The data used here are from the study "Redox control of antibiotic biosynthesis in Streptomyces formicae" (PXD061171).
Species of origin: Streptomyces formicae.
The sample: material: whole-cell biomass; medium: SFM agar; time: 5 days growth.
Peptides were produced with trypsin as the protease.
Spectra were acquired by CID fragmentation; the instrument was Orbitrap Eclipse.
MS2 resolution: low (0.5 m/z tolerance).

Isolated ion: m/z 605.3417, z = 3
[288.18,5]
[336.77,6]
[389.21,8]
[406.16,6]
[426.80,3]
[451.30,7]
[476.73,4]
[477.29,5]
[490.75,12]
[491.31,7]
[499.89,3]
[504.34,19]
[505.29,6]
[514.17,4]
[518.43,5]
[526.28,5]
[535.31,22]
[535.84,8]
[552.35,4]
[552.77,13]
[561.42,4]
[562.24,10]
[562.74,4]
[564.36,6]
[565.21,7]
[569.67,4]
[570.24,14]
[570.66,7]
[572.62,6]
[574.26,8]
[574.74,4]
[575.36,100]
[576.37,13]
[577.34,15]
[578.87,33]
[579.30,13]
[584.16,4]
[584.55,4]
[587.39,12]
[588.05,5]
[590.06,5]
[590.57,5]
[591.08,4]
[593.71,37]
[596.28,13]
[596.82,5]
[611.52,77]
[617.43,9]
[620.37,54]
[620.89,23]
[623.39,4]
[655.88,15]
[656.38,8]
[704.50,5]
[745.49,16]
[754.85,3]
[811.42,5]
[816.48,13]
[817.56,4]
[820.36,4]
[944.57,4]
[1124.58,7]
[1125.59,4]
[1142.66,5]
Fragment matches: 389.21 [y3], 617.43 [y5], 745.49 [y6], 816.48 [y7], 944.57 [y8], 1142.66 [y10], 620.37 [y11²⁺], 575.36 [b3], 499.89 [b7²⁺], 535.31 [b8²⁺], 1124.58 [y10-H2O], 611.52 [y11-H2O²⁺], 490.75 [b7-H2O²⁺], 504.34 [y4 or b2], 655.88 [y12²⁺ or b10²⁺], 576.37 [b3 M+1], 817.56 [y7 M+1]
Candidate: (tmtpro)-AQAPPTQAQLDTLR
ID confidence: near certain
Also possible: -
Modified residues: a TMTpro tag on the N-terminus
Monoisotopic mass: 1813.0019 Da
Backbone bonds with an ion: 7 of 13
Species: Streptomyces formicae
Order not shown by the fragments: A1-A3, P5-T6, L10-D11, T12-R14